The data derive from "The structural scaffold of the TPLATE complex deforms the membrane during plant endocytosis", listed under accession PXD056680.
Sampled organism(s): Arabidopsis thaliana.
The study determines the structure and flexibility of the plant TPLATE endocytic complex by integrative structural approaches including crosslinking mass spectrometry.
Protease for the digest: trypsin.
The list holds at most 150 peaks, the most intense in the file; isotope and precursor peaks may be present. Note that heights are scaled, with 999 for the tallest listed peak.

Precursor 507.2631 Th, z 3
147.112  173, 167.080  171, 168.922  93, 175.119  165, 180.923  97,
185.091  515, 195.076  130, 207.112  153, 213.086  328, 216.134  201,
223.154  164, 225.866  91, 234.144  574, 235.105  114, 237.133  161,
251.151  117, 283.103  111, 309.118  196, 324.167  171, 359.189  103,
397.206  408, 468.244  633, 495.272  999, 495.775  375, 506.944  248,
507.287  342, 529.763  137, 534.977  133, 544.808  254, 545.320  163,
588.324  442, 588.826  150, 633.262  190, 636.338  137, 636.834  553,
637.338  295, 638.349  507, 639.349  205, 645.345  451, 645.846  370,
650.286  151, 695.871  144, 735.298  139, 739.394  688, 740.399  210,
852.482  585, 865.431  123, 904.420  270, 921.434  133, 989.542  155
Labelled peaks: [(147.112, "y1 +K"), (234.144, "y2 +S"), (397.206, "y3 +Y"), (468.244, "y4 +A"), (638.349, "y6 +GL"), (739.394, "y7 +T"), (852.482, "y8 +I"), (989.542, "y9 +H"), (495.272, "y9^2"), (544.808, "y10^2 +V"), (588.324, "y11^2 +S"), (645.345, "y12^2 +N"), (695.871, "y13^2 +T"), (216.134, "y2-H2O"), (636.338, "y12-H2O^2"), (636.834, "y12-NH3^2"), (213.086, "b2-H2O"), (650.286, "b6-H2O"), (921.434, "b9-H2O"), (223.154, "int(HI-CO)"), (237.133, "int(VH)"), (251.151, "int(HI)"), (324.167, "int(SVH)"), (495.775, "y9^2 M+1"), (588.826, "y11^2 M+1"), (637.338, "y12-NH3^2 M+1"), (639.349, "y6 M+1"), (645.846, "y12^2 M+1"), (740.399, "y7 M+1")]
Proposed sequence: ETNSVHITGLAYSK
Confidence in the match: 0.99
Elemental formula: C66H106N18O23 | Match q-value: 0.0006 | Stretches of unproven order: G9-L10